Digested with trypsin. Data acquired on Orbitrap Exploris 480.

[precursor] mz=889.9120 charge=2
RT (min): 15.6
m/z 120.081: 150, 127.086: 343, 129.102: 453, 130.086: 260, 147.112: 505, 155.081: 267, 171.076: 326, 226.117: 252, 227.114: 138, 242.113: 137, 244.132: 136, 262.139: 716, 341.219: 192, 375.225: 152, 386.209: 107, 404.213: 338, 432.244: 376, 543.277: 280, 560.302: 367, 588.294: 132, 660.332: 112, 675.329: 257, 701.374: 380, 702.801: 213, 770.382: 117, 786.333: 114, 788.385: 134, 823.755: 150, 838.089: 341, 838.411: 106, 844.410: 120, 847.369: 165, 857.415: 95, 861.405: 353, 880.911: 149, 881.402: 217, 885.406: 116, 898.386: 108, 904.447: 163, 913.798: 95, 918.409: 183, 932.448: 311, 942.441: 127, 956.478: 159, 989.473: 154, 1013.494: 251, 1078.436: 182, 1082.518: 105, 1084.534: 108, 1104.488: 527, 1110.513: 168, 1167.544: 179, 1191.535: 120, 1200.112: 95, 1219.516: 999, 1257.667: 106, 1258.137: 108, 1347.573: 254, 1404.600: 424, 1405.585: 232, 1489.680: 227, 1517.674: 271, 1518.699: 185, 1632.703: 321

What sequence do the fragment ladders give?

Converting the precursor at m/z 889.9120 (2+) to neutral mass gives 1777.809 Da.

Starting from water plus a proton (19.018), the y series reads from the C-terminus:
y1 147.112: +128.094 = K
y2 262.139: +115.027 = D
y3 375.225: +113.086 = L/I
y4 432.244: +57.019 = G
y5 560.302: +128.058 = Q
y6 675.329: +115.027 = D
y8 847.369: +172.040 = a gap that fits D + G (order open)
y9 918.409: +71.040 = A
y10 1078.436: +160.027 = C(+57.02)
y11 1191.535: +113.099 = L/I
Delta (MH+ - last y): 587.28 = a gap, left open

The b-ion series, read from the N-terminus, with a start of 1.007 (one proton):
b? 588.294: +587.287 = a gap, left open
b? 701.374: +113.080 = L/I
b? 861.405: +160.031 = C(+57.02)
b? 932.448: +71.043 = A
b? 989.473: +57.025 = G
b? 1104.488: +115.015 = D
b? 1219.516: +115.028 = D
b? 1347.573: +128.057 = Q
b? 1404.600: +57.027 = G
b? 1517.674: +113.074 = L/I
b? 1632.703: +115.029 = D
From the last b ion to the whole peptide (MH+, less water): 128.10 = K

Partial sequence: (587.287 Da)LC(cam)AGDDQGLDK. L = Leu or Ile.

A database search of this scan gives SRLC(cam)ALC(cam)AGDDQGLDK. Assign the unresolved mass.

The gap of 587.287 is SRLC(cam)A, calculated 587.285.
Total: 1777.809 Da calculated, 1777.809 Da from the precursor.

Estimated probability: 0.99
Interpreted peaks: 129.102 is y1-H2O; 130.086 is y1-NH3; 147.112 is y1; 227.114 is b2-NH3; 244.132 is y2-H2O; 262.139 is y2; 375.225 is y3; 432.244 is y4; 543.277 is y5-NH3; 560.302 is y5; 588.294 is b5; 675.329 is y6; 701.374 is b6; 702.801 is b13²⁺; 847.369 is y8; 861.405 is b7; 880.911 is precursor-H2O²⁺; 881.402 is precursor-NH3²⁺; 904.447 is a8; 918.409 is y9; 932.448 is b8; 989.473 is b9; 1078.436 is y10; 1104.488 is b10; 1191.535 is y11; 1219.516 is b11; 1347.573 is b12; 1404.600 is b13; 1489.680 is a14; 1517.674 is b14; 1632.703 is b15